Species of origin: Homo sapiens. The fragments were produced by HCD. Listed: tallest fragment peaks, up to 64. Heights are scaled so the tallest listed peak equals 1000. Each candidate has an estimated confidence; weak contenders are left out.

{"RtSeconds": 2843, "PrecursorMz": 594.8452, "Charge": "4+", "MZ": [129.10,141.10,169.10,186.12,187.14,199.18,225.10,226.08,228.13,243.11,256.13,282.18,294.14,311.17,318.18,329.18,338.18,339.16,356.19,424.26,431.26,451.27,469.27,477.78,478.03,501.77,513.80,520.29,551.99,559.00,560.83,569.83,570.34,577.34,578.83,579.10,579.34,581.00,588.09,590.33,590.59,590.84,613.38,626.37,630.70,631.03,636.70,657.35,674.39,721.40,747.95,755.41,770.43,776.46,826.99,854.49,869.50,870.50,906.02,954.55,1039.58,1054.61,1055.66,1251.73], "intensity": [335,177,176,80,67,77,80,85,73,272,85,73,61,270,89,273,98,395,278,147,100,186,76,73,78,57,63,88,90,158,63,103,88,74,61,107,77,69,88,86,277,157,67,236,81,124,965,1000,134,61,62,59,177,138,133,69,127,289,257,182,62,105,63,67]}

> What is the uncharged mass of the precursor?
2375.352 Da. Working: subtract the proton mass 1.00728 from the m/z, then multiply by 4.

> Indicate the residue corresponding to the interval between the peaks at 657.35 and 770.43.
gap=113.08; residue=leucine or isoleucine (L/I); residue mass=113.08

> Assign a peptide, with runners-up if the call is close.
{"QNIIPASTGAAKAVGKVIPELNGK": "99%"}

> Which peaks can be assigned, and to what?
318.18 y3, 431.26 y4, 657.35 y6, 329.18 y6++, 770.43 y7, 869.50 y8, 1054.61 y10, 577.34 y11++, 747.95 y15++, 776.46 y16++, 826.99 y17++, 870.50 y18++, 906.02 y19++, 954.55 y20++, 636.70 y20+++, 674.39 y21+++, 243.11 b2, 356.19 b3, 469.27 b4, 129.10 y1-H2O, 186.12 y2-H2O, 225.10 b2-H2O, 226.08 b2-NH3, 338.18 b3-H2O, 339.16 b3-NH3, 451.27 b4-H2O, 590.33 prec-H2O++++, 590.59 prec-NH3++++, 141.10 internal PA-CO, 169.10 internal PA, 228.13 internal NI, 256.13 internal PAS, 282.18 internal IPA, 590.84 prec-NH3++++ isotope

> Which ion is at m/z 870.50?
The peak at m/z 870.50 is the ion y18++, which here means the last 18 residues (STGAAKAVGKVIPELNGK), charge 2+.

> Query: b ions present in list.
b2, b3 and b4.